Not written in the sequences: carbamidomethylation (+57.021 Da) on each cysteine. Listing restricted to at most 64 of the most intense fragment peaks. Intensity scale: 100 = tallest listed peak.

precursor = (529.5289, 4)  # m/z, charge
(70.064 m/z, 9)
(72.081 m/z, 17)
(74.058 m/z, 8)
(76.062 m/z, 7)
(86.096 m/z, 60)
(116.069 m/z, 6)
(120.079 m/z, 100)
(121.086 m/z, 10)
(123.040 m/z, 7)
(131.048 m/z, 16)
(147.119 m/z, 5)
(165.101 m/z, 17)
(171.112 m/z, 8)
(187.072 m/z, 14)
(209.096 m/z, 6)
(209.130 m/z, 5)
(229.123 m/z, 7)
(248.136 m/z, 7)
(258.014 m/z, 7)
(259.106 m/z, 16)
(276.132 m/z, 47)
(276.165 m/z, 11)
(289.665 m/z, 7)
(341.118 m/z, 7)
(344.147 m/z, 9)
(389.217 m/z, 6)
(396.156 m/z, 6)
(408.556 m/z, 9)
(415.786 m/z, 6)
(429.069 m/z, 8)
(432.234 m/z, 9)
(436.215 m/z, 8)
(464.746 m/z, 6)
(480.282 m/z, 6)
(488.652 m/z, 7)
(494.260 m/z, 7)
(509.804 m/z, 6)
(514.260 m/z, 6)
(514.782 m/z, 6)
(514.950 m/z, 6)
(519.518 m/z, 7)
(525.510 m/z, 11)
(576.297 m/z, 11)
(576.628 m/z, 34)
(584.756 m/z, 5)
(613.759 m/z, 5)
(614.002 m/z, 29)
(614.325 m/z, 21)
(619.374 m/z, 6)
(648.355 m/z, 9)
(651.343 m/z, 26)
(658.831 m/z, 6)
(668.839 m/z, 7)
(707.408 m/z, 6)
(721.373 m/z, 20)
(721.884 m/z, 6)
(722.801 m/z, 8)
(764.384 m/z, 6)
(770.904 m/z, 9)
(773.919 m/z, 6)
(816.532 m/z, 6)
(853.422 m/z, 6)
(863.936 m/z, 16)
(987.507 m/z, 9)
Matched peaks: y2+ (276.165), y8+ (987.507), y8++ (494.260), y10+++ (408.556), y11+++ (432.234), y12++ (721.373), y13++ (770.904), y15++ (863.936), y15+++ (576.297), y16+++ (614.002), b2+ (276.132), b3+ (389.217), b2-NH3+ (259.106), a2+ (248.136), int. IG (171.112), int. GE (187.072), imm P (70.064), imm V (72.081), imm L/I (86.096), imm F (120.079)
Interpretation: FQIGEVFAHVPKEEVETR (90%)
Modified residues: none; Molecular formula: C96H147N25O29; Intensity explained: 53%; Backbone bonds with an ion: 8 of 17; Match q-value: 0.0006; Protein match: Putative prefoldin subunit 4 (L484_024566, W9RI55); Order not fixed by the main ion series: F1-Q2, G4-E5, H9-V10, P11-E16, T17-R18

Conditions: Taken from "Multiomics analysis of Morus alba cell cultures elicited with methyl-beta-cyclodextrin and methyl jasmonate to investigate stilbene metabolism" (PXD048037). The analysed material came from Morus alba. Sample conditions: material: suspension culture cells; extract: total protein, phenol extraction, tryptic digest. Enzyme used for proteolysis: trypsin. The measurements used 6550 iFunnel Q-TOF LC/MS as the mass spectrometer and CID for fragmentation.